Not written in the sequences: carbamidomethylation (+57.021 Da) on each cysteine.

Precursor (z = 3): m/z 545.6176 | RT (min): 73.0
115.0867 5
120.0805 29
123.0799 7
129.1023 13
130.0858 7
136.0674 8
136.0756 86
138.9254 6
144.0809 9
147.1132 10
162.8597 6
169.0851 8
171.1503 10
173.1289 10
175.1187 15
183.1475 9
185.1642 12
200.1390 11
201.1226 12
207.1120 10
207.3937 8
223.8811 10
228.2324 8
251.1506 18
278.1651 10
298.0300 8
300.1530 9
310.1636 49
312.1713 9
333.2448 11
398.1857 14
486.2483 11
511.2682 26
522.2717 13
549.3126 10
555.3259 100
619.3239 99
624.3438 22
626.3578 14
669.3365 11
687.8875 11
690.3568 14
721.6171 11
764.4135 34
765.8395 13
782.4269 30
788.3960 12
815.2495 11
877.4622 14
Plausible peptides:
- LHM(+15.99)LISAYAPLM(+15.99)SR, 0.99
Mods: oxidation on M3 and oxidation on M12
Chemical formula: C72H119N19O20S2
Monoisotopic mass: 1633.8320 Da
Precursor mass error: -0.6 ppm
Order not shown by the fragments: L1-H2, S6-A7, L11-S13
Explained peaks:
136.0756  immonium Y
173.1289  internal-IS-28
175.1187  y1
201.1226  internal-IS
251.1506  b2
278.1651  y5-64^2+
310.1636  y5^2+
398.1857  b3
511.2682  b4
522.2717  y4
555.3259  y5-64
619.3239  y5
624.3438  b5
626.3578  y6-64
690.3568  y6
764.4135  b7-18
782.4269  b7

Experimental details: Digestion enzyme: trypsin. Measured on Q Exactive (HCD).